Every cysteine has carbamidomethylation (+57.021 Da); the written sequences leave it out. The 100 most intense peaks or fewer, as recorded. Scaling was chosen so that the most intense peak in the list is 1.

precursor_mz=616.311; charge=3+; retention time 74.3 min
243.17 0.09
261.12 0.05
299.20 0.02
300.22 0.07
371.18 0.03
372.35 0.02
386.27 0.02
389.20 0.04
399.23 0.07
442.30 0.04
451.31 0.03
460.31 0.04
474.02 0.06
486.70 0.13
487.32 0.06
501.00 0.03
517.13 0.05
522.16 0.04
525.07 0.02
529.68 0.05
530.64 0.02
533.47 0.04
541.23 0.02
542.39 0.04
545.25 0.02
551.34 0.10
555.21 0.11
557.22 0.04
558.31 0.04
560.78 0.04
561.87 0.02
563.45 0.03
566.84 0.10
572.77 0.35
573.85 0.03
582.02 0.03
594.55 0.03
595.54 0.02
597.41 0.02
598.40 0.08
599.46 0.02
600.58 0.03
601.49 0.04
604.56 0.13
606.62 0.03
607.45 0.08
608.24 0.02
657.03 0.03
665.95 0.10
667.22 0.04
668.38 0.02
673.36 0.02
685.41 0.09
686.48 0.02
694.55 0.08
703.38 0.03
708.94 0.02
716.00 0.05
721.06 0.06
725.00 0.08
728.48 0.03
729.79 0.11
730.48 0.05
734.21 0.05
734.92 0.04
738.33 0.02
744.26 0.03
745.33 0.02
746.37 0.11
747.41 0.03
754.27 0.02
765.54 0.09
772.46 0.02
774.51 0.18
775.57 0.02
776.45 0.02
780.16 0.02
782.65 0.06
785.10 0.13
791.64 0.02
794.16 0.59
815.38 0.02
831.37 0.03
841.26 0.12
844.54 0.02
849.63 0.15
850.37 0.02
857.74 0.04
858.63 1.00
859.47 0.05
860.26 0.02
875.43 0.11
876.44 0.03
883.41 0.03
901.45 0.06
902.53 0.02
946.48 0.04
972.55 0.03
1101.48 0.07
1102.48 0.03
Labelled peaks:
261.12,y2
389.20,y3
460.31,y4
746.37,y7
875.43,y8
946.48,y9
725.00,y15^2
774.51,y16^2
300.22,b2
399.23,b3
557.22,b5
685.41,b7
772.46,b8
901.45,b9
972.55,b10
486.70,b10^2
1101.48,b11
551.34,b11^2
665.95,b13^2
694.55,b14^2
729.79,b15^2
794.16,b16^2
858.63,b17^2
243.17,y2-H2O
572.77,y11-H2O^2
765.54,y16-H2O^2
785.10,b16-H2O^2
849.63,b17-H2O^2
686.48,b7 13C
747.41,y7 13C
876.44,y8 13C
902.53,b9 13C
1102.48,b11 13C
Call: LWVGTGASEAEKTGAQEL (99%)
Molecular formula: C80H127N21O29
Theoretical neutral mass: 1845.9109 Da
Explained intensity: 62%
Cleavages seen: 13 of 17
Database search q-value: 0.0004
Taxon: Homo sapiens
Neutral mass: 1845.911 Da

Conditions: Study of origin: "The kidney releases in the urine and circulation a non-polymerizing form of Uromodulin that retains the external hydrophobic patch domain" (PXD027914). The sample was sourced from Homo sapiens. The peptides result from digestion with chymotrypsin. Fragmentation by CID. Low-resolution MS/MS; allow 0.5 m/z on fragment masses.